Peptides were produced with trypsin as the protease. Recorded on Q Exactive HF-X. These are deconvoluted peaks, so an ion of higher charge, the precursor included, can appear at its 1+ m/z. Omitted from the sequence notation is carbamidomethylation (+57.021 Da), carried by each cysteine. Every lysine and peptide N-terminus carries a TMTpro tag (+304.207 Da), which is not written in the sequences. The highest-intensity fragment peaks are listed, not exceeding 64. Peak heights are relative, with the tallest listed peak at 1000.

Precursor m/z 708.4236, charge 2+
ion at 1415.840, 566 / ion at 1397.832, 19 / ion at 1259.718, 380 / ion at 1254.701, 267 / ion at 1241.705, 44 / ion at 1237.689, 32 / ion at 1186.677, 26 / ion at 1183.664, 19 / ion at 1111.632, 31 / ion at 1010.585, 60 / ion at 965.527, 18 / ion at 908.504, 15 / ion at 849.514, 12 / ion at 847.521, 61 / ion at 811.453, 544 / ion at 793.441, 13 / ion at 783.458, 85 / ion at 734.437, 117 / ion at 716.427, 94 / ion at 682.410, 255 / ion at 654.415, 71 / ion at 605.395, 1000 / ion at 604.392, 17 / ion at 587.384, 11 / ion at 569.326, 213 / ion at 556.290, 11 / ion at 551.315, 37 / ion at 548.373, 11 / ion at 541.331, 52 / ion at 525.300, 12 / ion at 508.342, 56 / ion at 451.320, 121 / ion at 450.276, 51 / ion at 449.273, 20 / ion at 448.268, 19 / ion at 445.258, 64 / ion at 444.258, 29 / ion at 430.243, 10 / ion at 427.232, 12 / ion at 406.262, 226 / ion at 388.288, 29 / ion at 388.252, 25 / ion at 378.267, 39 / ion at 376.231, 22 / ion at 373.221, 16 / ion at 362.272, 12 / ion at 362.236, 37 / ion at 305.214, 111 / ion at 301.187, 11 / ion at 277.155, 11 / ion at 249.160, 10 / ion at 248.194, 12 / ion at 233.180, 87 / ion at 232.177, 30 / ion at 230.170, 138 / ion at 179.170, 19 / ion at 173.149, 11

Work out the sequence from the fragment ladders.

Since the precursor at m/z 708.4236 has charge 2+, its neutral mass is 1414.833 Da.

For the y series, read from the C-terminus and start from water plus a proton (19.018):
y1 451.320: +432.302 = K(+304.21)
y2 508.342: +57.022 = G
y3 605.395: +97.053 = P
y4 734.437: +129.042 = E
y5 847.521: +113.084 = L/I
y6 1010.585: +163.064 = Y
Between the last y ion and the whole peptide (MH+): 405.25 = T with the terminal +304.21

b ladder from the N-terminus, baseline proton = 1.007:
b1 406.262: +405.255 = T with the terminal +304.21
b2 569.326: +163.064 = Y
b3 682.410: +113.084 = L/I
b4 811.453: +129.043 = E
b5 908.504: +97.051 = P
b6 965.527: +57.023 = G
Going from the last b ion to the whole peptide (MH+ minus water): 432.30 = K(+304.21)

This spectrum was matched to TYLEPGK, which has a computed mass of 1414.832 Da. The mass differences alone cannot distinguish L from I.

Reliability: 0.99
What each peak is: 249.160 = internal-YL-CO | 277.155 = internal-YL | 305.214 = whole tag | 378.267 = a1 | 406.262 = b1 | 451.320 = y1 | 508.342 = y2 | 541.331 = a2 | 551.315 = b2-H2O | 569.326 = b2 | 587.384 = y3-H2O | 605.395 = y3 | 654.415 = a3 | 682.410 = b3 | 716.427 = y4-H2O | 734.437 = y4 | 783.458 = a4 | 793.441 = b4-H2O | 811.453 = b4 | 847.521 = y5 | 908.504 = b5 | 965.527 = b6 | 1010.585 = y6 | 1415.840 = parent